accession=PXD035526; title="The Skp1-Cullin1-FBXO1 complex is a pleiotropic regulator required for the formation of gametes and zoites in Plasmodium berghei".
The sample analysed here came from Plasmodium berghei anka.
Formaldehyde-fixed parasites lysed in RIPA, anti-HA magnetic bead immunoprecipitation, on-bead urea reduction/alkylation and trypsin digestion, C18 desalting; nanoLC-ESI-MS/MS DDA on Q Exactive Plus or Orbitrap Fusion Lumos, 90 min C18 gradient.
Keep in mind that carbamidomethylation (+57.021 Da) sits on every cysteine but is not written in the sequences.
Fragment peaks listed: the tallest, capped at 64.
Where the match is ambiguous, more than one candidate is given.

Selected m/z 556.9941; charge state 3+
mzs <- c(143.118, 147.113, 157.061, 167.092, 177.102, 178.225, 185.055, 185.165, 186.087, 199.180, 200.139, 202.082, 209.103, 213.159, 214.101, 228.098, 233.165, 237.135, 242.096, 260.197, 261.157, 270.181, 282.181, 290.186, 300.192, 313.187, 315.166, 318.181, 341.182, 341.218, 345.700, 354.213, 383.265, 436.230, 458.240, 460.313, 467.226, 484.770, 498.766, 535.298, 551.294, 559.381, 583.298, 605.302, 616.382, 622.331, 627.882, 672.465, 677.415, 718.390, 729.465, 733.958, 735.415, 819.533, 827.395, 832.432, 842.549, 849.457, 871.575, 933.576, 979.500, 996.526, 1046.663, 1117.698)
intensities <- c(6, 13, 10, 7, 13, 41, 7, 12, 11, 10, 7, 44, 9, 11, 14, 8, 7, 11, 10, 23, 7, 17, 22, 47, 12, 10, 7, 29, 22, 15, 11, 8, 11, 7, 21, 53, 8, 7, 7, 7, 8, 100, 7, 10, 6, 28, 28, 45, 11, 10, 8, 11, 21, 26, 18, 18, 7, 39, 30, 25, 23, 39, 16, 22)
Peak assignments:
y(1) +K: 147.113
y(2) +L: 260.197
y(4) +SL: 460.313
y(5) +V: 559.381
y(6) +L: 672.465
y(7) +F: 819.533
y(8) +N: 933.576
y(9) +I: 1046.663
y(10) +A: 1117.698
y(11) 2+ +H: 627.882
y(12) 2+ +V: 677.415
y(13) 2+ +I: 733.958
b(2) +SN: 202.082
b(3) +I: 315.166
b(5) +VH: 551.294
b(6) +A: 622.331
b(7) +I: 735.415
b(8) +N: 849.457
b(9) +F: 996.526
b(9) 2+: 498.766
b(2)-NH3: 185.055
b(6)-NH3: 605.302
b(7)-NH3: 718.390
b(8)-NH3: 832.432
b(9)-NH3: 979.500
int. IV-CO: 185.165
int. HA: 209.103
int. IV: 213.159
int. FL-CO: 233.165
int. VH: 237.135
int. FL: 261.157
int. LVS-H2O: 282.181
int. LVS: 300.192
int. HAIN: 436.230
Rank 1: SNIVHAINFLVSLLK picked at isotope +1, 90%
Explained intensity: 63%; Bond coverage: 12 of 14; Order not fixed by the main ion series: S1-N2, S12-L13